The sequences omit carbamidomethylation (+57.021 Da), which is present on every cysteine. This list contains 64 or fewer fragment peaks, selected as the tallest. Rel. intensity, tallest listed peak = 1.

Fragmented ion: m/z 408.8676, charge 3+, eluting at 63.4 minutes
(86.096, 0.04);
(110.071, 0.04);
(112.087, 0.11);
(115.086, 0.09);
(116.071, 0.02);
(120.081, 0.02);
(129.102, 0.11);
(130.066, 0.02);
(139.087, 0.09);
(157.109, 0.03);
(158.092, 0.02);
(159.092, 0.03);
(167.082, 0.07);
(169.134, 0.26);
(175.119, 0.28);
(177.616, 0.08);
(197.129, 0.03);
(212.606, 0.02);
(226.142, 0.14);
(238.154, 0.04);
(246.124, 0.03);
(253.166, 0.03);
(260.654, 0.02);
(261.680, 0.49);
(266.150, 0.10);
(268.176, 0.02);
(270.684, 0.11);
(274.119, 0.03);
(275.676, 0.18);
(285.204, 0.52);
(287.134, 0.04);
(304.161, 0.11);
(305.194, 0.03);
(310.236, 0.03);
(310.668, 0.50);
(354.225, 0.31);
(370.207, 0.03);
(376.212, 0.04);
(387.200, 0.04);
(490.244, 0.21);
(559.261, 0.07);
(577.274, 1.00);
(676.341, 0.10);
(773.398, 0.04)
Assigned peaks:
175.12  y1 +R
304.16  y2 +E
490.24  y3 +W
577.27  y4 +S
676.34  y5 +V
773.40  y6 +P
387.20  y6++
285.20  b2 +RK
157.11  y1-H2O
158.09  y1-NH3
287.13  y2-NH3
559.26  y4-H2O
268.18  b2-NH3
354.23  b3-H3PO4
177.62  b3-H3PO4++
226.14  b4-H3PO4++
275.68  b5-H3PO4++
376.21  p-H3PO4+++
169.13  internal PV-CO
197.13  internal PV
246.12  internal SW-CO
274.12  internal SW
112.09  Imm-R-NH3
159.09  Imm-W
Match: RKS(+79.97)PVSWER
Probability correct: 0.99
Mass error: -0.2 ppm
Matched intensity: 66%
Backbone bonds with an ion: 7 of 8
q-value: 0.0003
Protein's organism: Caenorhabditis elegans
Neutral mass: 1223.581 Da
Order taken from the database: R1-K2

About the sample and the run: organism=Caenorhabditis elegans. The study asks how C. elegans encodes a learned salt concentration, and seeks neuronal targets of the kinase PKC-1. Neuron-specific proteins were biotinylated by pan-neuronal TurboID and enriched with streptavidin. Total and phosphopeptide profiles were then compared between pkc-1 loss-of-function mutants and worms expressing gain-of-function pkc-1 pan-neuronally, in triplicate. Conditions of this sample: material: whole animals, neuronal proteins labelled by TurboID; genotype: pan-neuronal pkc-1(A160E) gain of function; pan-neuronal TurboID; time: young adult; extract: streptavidin-enriched proteins, phosphopeptides. The digest was prepared with trypsin. These are HCD spectra acquired on Q Exactive HF.